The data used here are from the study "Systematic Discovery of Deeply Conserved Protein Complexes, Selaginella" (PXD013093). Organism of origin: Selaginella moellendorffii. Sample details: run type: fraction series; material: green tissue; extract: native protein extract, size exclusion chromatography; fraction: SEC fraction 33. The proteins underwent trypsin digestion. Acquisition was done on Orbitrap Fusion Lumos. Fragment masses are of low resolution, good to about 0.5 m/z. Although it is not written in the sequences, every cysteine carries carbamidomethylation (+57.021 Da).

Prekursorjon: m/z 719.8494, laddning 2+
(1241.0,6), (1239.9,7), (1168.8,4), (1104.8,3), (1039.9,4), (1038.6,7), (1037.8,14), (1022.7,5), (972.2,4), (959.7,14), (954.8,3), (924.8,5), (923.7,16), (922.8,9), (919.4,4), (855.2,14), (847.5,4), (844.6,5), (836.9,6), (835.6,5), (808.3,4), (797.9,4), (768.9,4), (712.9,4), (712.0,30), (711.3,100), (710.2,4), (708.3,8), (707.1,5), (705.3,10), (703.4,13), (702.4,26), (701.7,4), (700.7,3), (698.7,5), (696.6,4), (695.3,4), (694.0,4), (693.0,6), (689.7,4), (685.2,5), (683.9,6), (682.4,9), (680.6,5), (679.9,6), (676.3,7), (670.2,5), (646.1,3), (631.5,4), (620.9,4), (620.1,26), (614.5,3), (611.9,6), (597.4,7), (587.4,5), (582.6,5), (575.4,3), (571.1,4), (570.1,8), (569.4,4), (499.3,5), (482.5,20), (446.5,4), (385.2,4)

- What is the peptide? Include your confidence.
  QAAMDSLFEAVEK
Posterior probability: 99%
Could also be: none

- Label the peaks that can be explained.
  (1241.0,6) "y11 iso1", (1239.9,7) "y11", (1168.8,4) "y10", (1104.8,3) "n/a", (1039.9,4) "n/a", (1038.6,7) "y9 iso1", (1037.8,14) "y9", (1022.7,5) "n/a", (972.2,4) "n/a", (959.7,14) "n/a", (954.8,3) "n/a", (924.8,5) "n/a", (923.7,16) "n/a", (922.8,9) "y8", (919.4,4) "n/a", (855.2,14) "n/a", (847.5,4) "b8-NH3", (844.6,5) "n/a", (836.9,6) "n/a", (835.6,5) "y7", (808.3,4) "n/a", (797.9,4) "n/a", (768.9,4) "n/a", (712.9,4) "n/a", (712.0,30) "n/a", (711.3,100) "p-H2O++", (710.2,4) "n/a", (708.3,8) "n/a", (707.1,5) "n/a", (705.3,10) "n/a", (703.4,13) "n/a", (702.4,26) "n/a", (701.7,4) "n/a", (700.7,3) "n/a", (698.7,5) "n/a", (696.6,4) "n/a", (695.3,4) "n/a", (694.0,4) "n/a", (693.0,6) "n/a", (689.7,4) "n/a", (685.2,5) "n/a", (683.9,6) "n/a", (682.4,9) "n/a", (680.6,5) "n/a", (679.9,6) "n/a", (676.3,7) "n/a", (670.2,5) "n/a", (646.1,3) "n/a", (631.5,4) "n/a", (620.9,4) "n/a", (620.1,26) "n/a", (614.5,3) "n/a", (611.9,6) "n/a", (597.4,7) "n/a", (587.4,5) "b6-NH3", (582.6,5) "n/a", (575.4,3) "y5", (571.1,4) "n/a", (570.1,8) "n/a", (569.4,4) "n/a", (499.3,5) "b5-H2O", (482.5,20) "n/a", (446.5,4) "y4", (385.2,4) "b4-NH3"

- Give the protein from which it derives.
  glycerol-3-phosphate dehydrogenase (SELMODRAFT_428022, D8T1G4), residues 50 to 62; it is shared, with other genes numbering 1.

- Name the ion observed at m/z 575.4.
  m/z 575.4, ion y5, the last 5 residues (EAVEK), charge 1+.